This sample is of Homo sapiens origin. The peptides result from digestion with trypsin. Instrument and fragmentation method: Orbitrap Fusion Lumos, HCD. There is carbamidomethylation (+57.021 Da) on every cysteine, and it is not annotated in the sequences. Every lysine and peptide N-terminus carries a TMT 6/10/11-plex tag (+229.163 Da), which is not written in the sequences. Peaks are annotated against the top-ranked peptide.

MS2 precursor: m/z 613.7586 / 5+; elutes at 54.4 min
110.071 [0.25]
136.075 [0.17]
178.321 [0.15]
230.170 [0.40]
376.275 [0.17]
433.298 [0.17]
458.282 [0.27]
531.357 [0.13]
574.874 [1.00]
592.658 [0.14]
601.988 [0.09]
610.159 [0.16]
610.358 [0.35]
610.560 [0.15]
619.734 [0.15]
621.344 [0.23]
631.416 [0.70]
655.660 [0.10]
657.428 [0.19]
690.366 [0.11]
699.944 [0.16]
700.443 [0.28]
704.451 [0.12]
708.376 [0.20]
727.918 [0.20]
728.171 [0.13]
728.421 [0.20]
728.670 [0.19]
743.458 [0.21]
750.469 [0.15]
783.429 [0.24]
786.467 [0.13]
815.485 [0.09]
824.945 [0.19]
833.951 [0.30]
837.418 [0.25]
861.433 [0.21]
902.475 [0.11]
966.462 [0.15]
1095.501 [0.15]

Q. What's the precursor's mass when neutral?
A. 3063.757 Da, from (m/z − 1.00728) × 5.

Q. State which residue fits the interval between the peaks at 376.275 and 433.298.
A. They sit 57.023 apart, and that matches glycine (G) (residue mass 57.021).

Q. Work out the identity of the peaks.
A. 110.071 = imm(H) | 136.075 = imm(Y) | 230.170 = tag ion | 376.275 = y1 | 433.298 = y2 | 458.282 = b2 | 531.357 = y6^2 | 574.874 = y7^2 | 601.988 = b11^3 | 610.159 = p-18^5 | 610.358 = p-17^5 | 610.560 = p-17^5 M+1 | 619.734 = y11^3 | 621.344 = b3 | 631.416 = y8^2 | 657.428 = y12^3 | 690.366 = b4-18 | 699.944 = y9^2 | 700.443 = y13^3 | 704.451 = y5 | 708.376 = b4 | 743.458 = y14^3 | 750.469 = y10^2 | 783.429 = b9^2 | 786.467 = y15^3 | 815.485 = y16^3 | 824.945 = b10-18^2 | 833.951 = b10^2 | 837.418 = b5 | 902.475 = b11^2 | 966.462 = b6 | 1095.501 = b7

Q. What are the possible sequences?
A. VEYSEEELKTHISKGTLGK
Confidence: very strong, 99%

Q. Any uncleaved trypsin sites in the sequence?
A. Cleavage was missed after K9 and K14, for a total of 2.

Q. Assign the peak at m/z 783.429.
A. The ion b9^2 accounts for m/z 783.429: the first 9 residues (VEYSEEELK), charge 2+.